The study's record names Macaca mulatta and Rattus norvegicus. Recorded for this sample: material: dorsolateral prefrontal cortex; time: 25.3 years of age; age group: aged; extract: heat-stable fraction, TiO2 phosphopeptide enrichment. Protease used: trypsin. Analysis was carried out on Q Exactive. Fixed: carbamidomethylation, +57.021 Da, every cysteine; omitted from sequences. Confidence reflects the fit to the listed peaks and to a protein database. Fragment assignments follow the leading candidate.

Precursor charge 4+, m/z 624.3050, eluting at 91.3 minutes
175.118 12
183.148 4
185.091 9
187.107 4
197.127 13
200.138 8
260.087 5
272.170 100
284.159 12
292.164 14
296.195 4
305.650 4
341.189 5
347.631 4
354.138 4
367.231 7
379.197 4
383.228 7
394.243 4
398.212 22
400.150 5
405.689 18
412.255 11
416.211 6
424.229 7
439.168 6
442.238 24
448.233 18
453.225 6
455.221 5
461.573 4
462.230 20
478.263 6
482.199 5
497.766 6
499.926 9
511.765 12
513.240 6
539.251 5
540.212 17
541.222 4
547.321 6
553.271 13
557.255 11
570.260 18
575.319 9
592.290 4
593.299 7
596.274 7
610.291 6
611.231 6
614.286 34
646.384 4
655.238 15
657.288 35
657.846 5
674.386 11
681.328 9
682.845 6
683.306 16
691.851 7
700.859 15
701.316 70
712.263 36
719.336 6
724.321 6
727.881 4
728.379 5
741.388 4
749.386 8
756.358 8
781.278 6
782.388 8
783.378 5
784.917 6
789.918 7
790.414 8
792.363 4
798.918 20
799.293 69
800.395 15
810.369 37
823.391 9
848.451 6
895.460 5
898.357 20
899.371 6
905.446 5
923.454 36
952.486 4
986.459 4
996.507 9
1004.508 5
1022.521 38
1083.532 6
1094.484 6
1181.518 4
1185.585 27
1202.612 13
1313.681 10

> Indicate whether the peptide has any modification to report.
Yes, it carries phosphorylation on S21.

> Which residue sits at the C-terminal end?
Arginine, written R.

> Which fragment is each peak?
  175.118 y1 +R
  272.170 y2 +P
  439.168 y3 +S[+79.9663]
  540.212 y4 +T
  655.238 y5 +D
  712.263 y6 +G
  799.293 y7 +S
  400.150 y7++
  898.357 y8 +V
  1094.484 y10 +PV
  1181.518 y11 +S
  200.138 b2 +AK
  416.211 b4 +TD
  553.271 b5 +H
  610.291 b6 +G
  305.650 b6++
  681.328 b7 +A
  810.369 b8 +E
  405.689 b8++
  923.454 b9 +I
  462.230 b9++
  1022.521 b10 +V
  511.765 b10++
  1185.585 b11 +Y
  593.299 b11++
  1313.681 b12 +K
  700.859 b13++ +S
  749.386 b14++ +P
  499.926 b14+++
  798.918 b15++ +V
  848.451 b16++ +V
  341.189 y3-H3PO4
  442.238 y4-H3PO4
  614.286 y6-H3PO4
  347.631 y6-H2O++
  701.316 y7-H3PO4
  781.278 y7-H2O
  996.507 y10-H3PO4
  1083.532 y11-H3PO4
  284.159 b3-NH3
  792.363 b8-H2O
  905.446 b9-H2O
  453.225 b9-H2O++
  1004.508 b10-H2O
  691.851 b13-H2O++
  789.918 b15-H2O++
  895.460 a9
  185.091 int SP
  187.107 int VS
  197.127 int PV
  260.087 int SGD
  292.164 int YK
  296.195 int PVV
  354.138 int TDH
  379.197 int YKS
  383.228 int SPVV
  412.255 int KSPV
  478.263 int VYKS
  790.414 b15-H2O++ iso1

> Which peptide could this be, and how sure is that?
AKTDHGAEIVYKSPVVSGDTS[+79.9663]PR (almost certain)

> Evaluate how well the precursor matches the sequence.
The expected m/z is 624.3048, making the error +0.3 ppm.

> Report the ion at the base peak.
The peak at m/z 272.170 is assigned to y2, which represents the last 2 residues (PR), charge 1+.

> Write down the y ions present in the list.
y1, y2, y3, y4, y5, y6, y7, y8, y10 and y11.

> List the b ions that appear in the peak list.
b2, b4, b5, b6, b7, b8, b9, b10, b11, b12, b13, b14, b15 and b16.